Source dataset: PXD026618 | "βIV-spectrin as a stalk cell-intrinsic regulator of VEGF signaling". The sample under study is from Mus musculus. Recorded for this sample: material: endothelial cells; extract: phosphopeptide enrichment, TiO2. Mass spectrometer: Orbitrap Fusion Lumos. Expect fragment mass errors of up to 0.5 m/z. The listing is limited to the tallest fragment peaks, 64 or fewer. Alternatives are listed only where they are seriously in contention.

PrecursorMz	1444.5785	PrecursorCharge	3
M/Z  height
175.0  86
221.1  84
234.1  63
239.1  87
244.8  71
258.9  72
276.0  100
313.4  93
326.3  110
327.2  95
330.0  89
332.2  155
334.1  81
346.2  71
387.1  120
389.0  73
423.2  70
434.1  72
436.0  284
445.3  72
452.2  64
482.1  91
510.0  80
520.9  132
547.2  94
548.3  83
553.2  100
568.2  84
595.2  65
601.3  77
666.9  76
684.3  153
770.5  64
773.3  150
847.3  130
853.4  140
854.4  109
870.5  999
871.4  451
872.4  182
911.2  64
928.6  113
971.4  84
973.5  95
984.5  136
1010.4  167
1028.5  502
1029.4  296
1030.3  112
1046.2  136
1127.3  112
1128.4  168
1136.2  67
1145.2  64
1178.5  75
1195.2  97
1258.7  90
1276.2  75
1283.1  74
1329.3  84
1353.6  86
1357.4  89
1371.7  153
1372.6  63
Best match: not identified
Neutral mass: 4330.714 Da